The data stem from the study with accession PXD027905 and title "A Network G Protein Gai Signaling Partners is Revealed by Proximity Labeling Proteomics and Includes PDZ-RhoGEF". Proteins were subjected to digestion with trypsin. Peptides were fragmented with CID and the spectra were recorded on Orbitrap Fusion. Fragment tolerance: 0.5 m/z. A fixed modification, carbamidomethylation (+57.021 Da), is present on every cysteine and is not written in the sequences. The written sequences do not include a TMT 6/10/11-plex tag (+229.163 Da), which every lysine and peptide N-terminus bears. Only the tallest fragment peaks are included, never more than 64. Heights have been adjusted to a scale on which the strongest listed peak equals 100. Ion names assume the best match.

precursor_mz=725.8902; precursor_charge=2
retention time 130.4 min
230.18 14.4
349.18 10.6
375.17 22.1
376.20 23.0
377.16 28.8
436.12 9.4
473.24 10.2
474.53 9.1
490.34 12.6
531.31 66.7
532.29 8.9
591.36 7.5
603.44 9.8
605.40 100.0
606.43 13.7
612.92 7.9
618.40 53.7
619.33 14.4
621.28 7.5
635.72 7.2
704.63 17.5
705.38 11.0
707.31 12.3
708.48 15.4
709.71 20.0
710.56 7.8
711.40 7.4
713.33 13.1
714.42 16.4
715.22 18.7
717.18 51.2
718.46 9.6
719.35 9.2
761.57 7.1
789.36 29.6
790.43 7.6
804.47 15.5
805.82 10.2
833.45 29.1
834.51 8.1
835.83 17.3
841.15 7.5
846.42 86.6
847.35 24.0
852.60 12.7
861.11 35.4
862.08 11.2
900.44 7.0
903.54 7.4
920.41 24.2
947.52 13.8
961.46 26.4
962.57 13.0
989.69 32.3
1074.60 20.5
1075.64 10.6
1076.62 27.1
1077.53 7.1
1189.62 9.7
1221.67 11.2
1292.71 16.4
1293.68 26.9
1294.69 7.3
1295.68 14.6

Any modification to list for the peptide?
Nope.

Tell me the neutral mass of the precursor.
Mass (neutral) 1449.766 Da, computed as (m/z − 1.00728) × 2.

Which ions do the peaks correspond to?
349.18 -> a1, 375.17 -> y3, 377.16 -> b1, 490.34 -> b2, 605.40 -> b3, 606.43 -> b3 iso1, 618.40 -> y5, 619.33 -> y5 iso1, 717.18 -> precursor-18^2+, 833.45 -> b5, 834.51 -> b5 iso1, 846.42 -> y7, 847.35 -> y7 iso1, 947.52 -> b6, 961.46 -> y8, 962.57 -> y8 iso1, 1074.60 -> y9, 1075.64 -> y9 iso1, 1076.62 -> b7, 1077.53 -> b7 iso1, 1189.62 -> b8

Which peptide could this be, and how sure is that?
- FLDVENELSR (confidence 0.99)

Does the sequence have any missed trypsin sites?
Missed sites: 0.

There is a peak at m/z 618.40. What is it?
The ion at m/z 618.40 is y5, corresponding to the last 5 residues (NELSR), charge 1+.

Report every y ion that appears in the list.
y3, y5, y7, y8 and y9.

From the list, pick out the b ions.
b1, b2, b3, b5, b6, b7 and b8.